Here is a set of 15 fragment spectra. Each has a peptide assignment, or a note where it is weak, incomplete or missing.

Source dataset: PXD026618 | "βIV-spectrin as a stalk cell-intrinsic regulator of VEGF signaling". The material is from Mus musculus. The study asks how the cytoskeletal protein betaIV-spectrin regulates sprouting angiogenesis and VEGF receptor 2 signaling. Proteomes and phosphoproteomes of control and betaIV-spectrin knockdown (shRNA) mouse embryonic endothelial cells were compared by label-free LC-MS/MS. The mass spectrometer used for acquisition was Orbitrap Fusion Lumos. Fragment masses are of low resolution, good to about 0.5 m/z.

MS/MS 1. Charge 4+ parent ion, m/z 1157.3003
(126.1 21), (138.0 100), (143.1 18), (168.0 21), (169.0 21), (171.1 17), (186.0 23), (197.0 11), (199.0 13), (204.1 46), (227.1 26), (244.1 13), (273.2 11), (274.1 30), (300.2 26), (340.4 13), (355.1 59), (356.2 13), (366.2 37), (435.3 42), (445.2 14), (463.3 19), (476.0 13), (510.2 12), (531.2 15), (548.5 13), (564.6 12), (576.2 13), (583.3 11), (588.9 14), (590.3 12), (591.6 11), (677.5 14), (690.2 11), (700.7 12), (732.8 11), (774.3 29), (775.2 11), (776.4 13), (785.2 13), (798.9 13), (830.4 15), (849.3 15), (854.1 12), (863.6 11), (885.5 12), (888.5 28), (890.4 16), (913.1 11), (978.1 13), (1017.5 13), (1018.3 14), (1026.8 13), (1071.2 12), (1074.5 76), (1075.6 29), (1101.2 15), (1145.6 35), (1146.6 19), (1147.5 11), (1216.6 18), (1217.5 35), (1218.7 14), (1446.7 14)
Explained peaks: no ion series assigned
Ranking: unknown

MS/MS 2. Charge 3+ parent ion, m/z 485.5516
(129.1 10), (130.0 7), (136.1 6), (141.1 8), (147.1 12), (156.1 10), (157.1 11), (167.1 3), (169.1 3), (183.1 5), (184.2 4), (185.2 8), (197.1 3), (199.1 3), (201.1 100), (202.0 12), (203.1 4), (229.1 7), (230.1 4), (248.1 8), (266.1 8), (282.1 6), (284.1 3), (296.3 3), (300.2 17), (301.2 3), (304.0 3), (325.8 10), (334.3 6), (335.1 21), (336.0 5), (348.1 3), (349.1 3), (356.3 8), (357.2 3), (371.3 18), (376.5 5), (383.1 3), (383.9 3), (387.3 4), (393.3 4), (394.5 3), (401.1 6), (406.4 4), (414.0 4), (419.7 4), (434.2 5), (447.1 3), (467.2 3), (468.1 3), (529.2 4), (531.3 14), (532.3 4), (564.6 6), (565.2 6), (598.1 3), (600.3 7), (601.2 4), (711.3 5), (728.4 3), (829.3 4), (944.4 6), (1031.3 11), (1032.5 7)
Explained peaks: 147.1 (y(1) +K), 248.1 (y(2) +T), 335.1 (y(3) +S), 434.2 (y(4) +V), 531.3 (y(5) +P), 266.1 (y(5)++), 229.1 (b(2) +DI), 129.1 (y(1)-H2O), 600.3 (y(6)-H3PO4), 728.4 (y(7)-H3PO4), 829.3 (y(8)-H3PO4), 944.4 (y(9)-H3PO4), 201.1 (a(2)), 532.3 (y(5) isotope), 601.2 (y(6)-H3PO4 isotope)
Ranking:
* DIPSDTQS[Phospho]PVSTK, probability 0.95
Intensity explained: 43%

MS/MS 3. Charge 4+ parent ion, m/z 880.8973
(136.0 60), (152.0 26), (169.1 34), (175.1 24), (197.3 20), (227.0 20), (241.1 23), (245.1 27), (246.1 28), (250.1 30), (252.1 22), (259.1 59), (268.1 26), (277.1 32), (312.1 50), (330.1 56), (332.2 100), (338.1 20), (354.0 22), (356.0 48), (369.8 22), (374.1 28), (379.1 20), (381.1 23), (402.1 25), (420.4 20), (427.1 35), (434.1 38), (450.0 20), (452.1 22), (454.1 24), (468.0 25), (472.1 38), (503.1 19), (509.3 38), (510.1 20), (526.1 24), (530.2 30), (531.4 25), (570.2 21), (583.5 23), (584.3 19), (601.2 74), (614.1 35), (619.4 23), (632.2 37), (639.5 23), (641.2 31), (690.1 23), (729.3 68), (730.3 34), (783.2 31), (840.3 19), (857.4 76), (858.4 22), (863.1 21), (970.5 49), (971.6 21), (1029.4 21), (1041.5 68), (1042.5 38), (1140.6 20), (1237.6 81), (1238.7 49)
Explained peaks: no ion series assigned
Ranking: unassigned

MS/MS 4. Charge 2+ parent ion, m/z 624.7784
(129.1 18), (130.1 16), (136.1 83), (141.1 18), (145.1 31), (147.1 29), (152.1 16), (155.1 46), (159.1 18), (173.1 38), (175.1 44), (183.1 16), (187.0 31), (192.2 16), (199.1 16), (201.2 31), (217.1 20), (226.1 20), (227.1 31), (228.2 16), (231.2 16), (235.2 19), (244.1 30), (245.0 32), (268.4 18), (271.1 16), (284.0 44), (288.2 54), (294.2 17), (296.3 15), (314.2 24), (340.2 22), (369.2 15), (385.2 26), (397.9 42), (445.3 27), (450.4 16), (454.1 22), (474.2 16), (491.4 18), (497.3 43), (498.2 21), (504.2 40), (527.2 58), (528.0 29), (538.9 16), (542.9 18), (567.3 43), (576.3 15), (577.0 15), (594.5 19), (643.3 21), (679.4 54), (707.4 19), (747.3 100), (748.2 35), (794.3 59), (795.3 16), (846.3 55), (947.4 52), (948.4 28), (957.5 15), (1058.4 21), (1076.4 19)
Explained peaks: 175.1 (y(1) +R), 288.2 (y(2) +I), 504.2 (y(4) +SE), 747.3 (y(5) +Y[Phospho]), 846.3 (y(6) +V), 947.4 (y(7) +T), 1076.4 (y(8) +E), 538.9 (y(8)++), 173.1 (b(2) +AT), 271.1 (y(2)-NH3), 1058.4 (y(8)-H2O), 155.1 (b(2)-H2O), 284.0 (b(3)-H2O), 385.2 (b(4)-H2O), 145.1 (a(2)), 474.2 (y(7)++ or a(5)), 748.2 (y(5) isotope), 948.4 (y(7) isotope)
Ranking:
* ATETVY[Phospho]SEIR, probability 0.95
Intensity explained: 37%

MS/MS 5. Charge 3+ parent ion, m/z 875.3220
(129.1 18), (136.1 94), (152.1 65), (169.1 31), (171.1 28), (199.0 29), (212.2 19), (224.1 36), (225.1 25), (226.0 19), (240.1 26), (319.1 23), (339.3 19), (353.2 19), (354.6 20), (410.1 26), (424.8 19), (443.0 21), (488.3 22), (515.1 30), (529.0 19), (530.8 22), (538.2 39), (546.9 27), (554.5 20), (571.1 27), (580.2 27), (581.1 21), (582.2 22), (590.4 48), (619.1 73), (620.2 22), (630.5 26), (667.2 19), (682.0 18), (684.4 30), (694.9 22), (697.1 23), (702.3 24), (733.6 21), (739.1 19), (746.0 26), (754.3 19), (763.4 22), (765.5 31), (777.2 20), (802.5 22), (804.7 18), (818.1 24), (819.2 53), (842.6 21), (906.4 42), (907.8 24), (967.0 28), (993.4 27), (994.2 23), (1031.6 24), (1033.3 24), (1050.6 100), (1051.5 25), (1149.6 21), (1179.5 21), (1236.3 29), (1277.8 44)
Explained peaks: no ion series assigned
Ranking: no peptide assigned

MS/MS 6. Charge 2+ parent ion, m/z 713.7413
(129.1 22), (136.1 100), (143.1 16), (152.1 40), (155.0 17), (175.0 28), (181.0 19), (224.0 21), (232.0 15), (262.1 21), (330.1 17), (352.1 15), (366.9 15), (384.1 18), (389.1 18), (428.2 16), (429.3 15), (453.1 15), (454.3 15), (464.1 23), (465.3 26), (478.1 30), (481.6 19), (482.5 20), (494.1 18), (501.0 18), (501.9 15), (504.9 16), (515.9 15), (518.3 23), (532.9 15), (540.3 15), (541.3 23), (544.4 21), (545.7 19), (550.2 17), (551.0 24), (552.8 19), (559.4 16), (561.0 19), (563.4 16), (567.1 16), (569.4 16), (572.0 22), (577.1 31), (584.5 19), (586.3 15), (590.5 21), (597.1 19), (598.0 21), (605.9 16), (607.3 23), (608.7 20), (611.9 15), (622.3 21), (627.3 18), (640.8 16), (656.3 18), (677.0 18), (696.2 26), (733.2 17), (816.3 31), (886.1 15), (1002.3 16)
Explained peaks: no ion series assigned
Ranking: no peptide assigned

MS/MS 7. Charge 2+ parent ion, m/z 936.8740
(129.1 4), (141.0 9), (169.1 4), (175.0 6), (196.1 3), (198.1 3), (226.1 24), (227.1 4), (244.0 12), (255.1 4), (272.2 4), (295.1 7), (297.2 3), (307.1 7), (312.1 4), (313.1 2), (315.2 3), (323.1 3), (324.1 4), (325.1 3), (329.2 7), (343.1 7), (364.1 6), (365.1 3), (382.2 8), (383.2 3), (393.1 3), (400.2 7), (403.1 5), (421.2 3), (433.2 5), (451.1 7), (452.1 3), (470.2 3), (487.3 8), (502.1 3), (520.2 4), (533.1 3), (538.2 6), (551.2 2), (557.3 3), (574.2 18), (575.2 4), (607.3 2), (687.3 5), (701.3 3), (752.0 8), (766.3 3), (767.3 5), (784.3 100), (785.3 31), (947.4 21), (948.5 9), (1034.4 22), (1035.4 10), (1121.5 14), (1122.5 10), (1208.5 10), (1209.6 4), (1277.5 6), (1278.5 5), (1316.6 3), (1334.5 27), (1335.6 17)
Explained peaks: 272.2 (y(2) +PR), 329.2 (y(3) +G), 487.3 (y(5) +SA), 574.2 (y(6) +S), 687.3 (y(7) +I), 784.3 (y(8) +P), 947.4 (y(9) +Y), 1034.4 (y(10) +S), 1121.5 (y(11) +S), 1208.5 (y(12) +S), 752.0 (b(7)), 255.1 (y(2)-NH3), 312.1 (y(3)-NH3), 382.2 (y(4)-H2O), 557.3 (y(6)-NH3), 767.3 (y(8)-NH3), 1277.5 (y(13)-H3PO4), 1334.5 (y(14)-H3PO4), 244.0 (b(3)-H3PO4), 324.1 (b(3)-H2O), 343.1 (b(4)-H3PO4), 575.2 (y(6) isotope), 785.3 (y(8) isotope), 948.5 (y(9) isotope), 1035.4 (y(10) isotope), 1122.5 (y(11) isotope), 1209.6 (y(12) isotope), 1278.5 (y(13)-H3PO4 isotope), 1335.6 (y(14)-H3PO4 isotope)
Ranking:
* SSS[Phospho]VGS[Phospho]SSSYPISSAGPR, probability 0.35
* SS[Phospho]SVGS[Phospho]SSSYPISSAGPR, probability 0.30
* S[Phospho]SSVGS[Phospho]SSSYPISSAGPR, probability 0.20
Positional isomers that this scan does not fully resolve.

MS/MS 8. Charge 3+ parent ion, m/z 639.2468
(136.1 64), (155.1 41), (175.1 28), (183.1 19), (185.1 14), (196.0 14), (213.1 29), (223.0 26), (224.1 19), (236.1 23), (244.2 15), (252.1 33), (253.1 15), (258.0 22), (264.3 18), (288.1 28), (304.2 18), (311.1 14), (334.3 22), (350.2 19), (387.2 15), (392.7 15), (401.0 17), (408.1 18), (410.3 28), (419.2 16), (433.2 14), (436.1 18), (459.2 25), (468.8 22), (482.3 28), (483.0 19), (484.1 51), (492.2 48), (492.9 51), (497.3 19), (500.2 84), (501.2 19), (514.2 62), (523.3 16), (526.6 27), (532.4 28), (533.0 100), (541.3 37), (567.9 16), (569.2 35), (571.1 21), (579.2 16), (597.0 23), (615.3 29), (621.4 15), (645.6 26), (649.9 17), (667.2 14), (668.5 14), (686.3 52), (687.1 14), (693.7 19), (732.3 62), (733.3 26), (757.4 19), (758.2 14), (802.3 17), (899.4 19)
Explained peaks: 175.1 (y(1) +R), 288.1 (y(2) +I), 514.2 (y(4) +PE), 615.3 (y(5) +T), 686.3 (y(6) +A), 757.4 (y(7) +A), 571.1 (b(10)-H2O++), 687.1 (y(6) isotope)
Ranking:
* S[Phospho]PS[Phospho]PPPDGS[Phospho]PAATPEIR, probability 0.95
Intensity explained: 15%

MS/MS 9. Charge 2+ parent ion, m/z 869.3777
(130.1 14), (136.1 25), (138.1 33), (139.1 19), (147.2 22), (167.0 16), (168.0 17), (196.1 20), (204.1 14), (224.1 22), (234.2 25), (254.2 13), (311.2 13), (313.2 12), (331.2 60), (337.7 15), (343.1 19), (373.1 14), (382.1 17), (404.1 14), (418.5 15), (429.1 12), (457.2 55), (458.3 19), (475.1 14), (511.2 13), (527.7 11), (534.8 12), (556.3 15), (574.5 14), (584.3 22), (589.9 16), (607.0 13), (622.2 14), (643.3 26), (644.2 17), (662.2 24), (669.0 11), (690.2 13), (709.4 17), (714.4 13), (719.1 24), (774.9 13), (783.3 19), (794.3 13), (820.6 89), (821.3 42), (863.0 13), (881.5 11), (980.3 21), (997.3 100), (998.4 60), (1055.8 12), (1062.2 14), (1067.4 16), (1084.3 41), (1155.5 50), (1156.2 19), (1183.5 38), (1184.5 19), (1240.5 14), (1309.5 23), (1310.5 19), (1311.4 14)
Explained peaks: 147.2 (y(1) +K), 234.2 (y(2) +S), 331.2 (y(3) +P), 662.2 (b(6)), 719.1 (b(7) +G), 997.3 (b(9) +YD), 1084.3 (b(10) +S), 1183.5 (b(11) +V), 1240.5 (b(12) +G), 130.1 (y(1)-NH3), 457.2 (y(5)-H3PO4), 556.3 (y(6)-H3PO4), 643.3 (y(7)-H3PO4), 980.3 (b(9)-NH3), 1067.4 (b(10)-NH3), 1309.5 (b(13)-H3PO4), 820.6 (precursor-H3PO4++), 136.1 (Imm-Y), 998.4 (b(9) isotope), 1184.5 (b(11) isotope), 1310.5 (b(13)-H3PO4 isotope)
Ranking:
* RAETFGGYDSVGS[Phospho]PSK, probability 0.98
Intensity explained: 50%

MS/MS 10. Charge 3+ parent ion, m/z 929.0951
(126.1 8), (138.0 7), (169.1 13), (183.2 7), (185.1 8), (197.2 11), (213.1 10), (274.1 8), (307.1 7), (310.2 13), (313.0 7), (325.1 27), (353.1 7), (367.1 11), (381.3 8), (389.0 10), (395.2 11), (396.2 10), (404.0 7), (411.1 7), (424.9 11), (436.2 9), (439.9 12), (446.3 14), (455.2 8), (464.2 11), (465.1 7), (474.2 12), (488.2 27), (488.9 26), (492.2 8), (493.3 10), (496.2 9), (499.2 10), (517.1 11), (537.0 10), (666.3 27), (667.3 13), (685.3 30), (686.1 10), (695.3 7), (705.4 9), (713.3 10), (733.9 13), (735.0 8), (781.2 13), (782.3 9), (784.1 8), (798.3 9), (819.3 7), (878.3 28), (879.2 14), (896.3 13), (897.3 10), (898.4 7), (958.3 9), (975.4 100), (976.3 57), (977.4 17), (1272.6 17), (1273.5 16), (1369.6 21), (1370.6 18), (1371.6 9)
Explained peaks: no ion series assigned
Ranking: no reliable match

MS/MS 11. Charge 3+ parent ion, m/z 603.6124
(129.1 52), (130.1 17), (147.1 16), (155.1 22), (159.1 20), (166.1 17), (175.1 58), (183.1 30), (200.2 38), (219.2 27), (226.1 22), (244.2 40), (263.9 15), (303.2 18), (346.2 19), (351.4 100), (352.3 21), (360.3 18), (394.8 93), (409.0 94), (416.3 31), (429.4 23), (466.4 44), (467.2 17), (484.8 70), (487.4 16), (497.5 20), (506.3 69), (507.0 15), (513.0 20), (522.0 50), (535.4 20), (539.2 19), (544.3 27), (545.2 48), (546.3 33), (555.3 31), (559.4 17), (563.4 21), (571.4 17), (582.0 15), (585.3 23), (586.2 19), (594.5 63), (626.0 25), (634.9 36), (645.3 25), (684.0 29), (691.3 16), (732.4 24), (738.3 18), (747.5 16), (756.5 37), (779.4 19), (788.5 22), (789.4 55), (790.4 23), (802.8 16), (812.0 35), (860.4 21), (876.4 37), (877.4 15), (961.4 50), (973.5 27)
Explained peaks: 175.1 (y(1) +R), 303.2 (y(2) +Q), 416.3 (y(3) +I), 544.3 (y(4) +Q), 645.3 (y(5) +T), 732.4 (y(6) +S), 789.4 (y(7) +G), 876.4 (y(8) +S), 973.5 (y(9) +P), 487.4 (y(9)++), 684.0 (y(12)++ +PES[Phospho]), 200.2 (b(2) +AQ), 467.2 (b(8)++), 539.2 (b(10)++ +SG), 756.5 (y(14)-H3PO4++), 738.3 (b(7)-H3PO4), 790.4 (y(7) isotope), 877.4 (y(8) isotope)
Ranking:
* AQDKPES[Phospho]PSGSTQIQR, probability 0.99
Intensity explained: 26%

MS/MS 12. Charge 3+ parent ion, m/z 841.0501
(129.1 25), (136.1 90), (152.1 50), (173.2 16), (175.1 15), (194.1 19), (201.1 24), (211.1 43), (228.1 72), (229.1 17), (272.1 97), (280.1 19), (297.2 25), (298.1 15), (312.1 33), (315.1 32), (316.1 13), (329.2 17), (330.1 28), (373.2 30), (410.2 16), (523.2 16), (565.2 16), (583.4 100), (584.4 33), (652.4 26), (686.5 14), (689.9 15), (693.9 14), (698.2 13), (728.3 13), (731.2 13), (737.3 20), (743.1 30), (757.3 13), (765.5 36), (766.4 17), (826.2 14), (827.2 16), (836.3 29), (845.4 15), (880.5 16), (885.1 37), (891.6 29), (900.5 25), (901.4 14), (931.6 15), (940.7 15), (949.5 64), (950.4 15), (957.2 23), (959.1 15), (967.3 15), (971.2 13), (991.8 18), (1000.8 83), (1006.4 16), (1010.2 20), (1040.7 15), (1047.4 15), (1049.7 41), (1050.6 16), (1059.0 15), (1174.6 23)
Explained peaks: 175.1 (y(1) +R), 272.1 (y(2) +P), 373.2 (y(3) +T), 583.4 (y(5) +PL), 228.1 (b(2) +VQ), 315.1 (b(3) +S), 652.4 (y(6)-H3PO4), 845.4 (y(7)-H2O), 880.5 (y(8)-H3PO4), 297.2 (b(3)-H2O), 410.2 (b(4)-H2O), 765.5 (y(19)+++ or y(7)-H3PO4), 1047.4 (y(17)++ or y(9)-H3PO4), 584.4 (y(5) isotope)
Ranking:
* VQSLEGEKLS[Phospho]PKS[Phospho]DIS[Phospho]PLTPR, probability 0.90
* VQS[Phospho]LEGEKLS[Phospho]PKSDIS[Phospho]PLTPR, probability 0.10
Positional isomers that this scan does not fully resolve.
Intensity explained: 31%

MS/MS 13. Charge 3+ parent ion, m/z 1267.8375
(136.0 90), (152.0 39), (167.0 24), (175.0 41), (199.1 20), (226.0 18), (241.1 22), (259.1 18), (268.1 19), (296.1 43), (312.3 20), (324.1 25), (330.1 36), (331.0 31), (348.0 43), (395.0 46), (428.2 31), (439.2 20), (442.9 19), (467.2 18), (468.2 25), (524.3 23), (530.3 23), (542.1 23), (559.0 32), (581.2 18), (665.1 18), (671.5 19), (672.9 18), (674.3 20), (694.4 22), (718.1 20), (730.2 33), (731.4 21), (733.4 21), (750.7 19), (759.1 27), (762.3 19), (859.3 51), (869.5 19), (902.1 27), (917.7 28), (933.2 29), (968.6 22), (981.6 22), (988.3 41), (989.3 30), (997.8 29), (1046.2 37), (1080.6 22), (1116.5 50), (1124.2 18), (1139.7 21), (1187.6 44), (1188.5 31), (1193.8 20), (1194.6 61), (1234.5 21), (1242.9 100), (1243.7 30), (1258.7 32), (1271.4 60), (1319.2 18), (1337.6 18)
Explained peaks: no ion series assigned
Ranking: unassigned

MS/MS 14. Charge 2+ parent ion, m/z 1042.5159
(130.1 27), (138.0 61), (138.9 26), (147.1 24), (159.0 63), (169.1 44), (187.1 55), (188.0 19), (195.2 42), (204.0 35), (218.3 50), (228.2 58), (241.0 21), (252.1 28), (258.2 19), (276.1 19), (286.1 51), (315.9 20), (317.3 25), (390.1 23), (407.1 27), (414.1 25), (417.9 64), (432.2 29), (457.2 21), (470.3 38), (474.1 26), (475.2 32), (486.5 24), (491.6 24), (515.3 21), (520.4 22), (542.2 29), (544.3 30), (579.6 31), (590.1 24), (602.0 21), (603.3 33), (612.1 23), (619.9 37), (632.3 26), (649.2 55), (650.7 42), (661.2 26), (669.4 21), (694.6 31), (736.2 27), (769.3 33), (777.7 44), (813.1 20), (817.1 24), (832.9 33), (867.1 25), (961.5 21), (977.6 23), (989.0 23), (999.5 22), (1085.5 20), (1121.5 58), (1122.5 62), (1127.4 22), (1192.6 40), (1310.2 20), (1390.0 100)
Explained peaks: 147.1 (y(1) +K), 218.3 (y(2) +A), 317.3 (y(3) +V), 417.9 (y(4) +T), 475.2 (y(5) +G), 649.2 (y(7) +SS), 977.6 (y(10) +QSL), 1121.5 (y(12) +GS), 1192.6 (y(13) +A), 187.1 (b(2) +SV), 286.1 (b(3) +V), 414.1 (b(4) +Q), 515.3 (b(5) +T), 130.1 (y(1)-NH3), 457.2 (y(5)-H2O), 544.3 (y(6)-H2O), 632.3 (y(7)-NH3), 169.1 (b(2)-H2O), 159.0 (a(2)), 258.2 (a(3))
Ranking:
* SVVQTT[Phospho]PVAGSQSLSSGTVAK, probability 0.98
Intensity explained: 36%

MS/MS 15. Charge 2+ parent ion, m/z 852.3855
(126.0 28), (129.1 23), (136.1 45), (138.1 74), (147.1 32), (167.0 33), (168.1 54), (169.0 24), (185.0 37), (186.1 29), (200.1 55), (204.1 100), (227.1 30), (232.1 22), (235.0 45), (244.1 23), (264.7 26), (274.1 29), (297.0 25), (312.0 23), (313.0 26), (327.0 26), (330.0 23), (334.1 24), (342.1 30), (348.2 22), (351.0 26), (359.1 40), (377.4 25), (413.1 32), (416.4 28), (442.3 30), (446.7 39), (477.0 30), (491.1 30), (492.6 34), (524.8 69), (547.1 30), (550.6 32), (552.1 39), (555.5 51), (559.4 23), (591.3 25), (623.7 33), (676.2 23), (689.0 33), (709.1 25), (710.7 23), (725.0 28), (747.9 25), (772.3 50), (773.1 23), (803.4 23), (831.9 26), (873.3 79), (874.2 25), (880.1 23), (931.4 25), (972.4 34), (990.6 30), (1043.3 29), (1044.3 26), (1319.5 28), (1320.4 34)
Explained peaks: no ion series assigned
Ranking: none found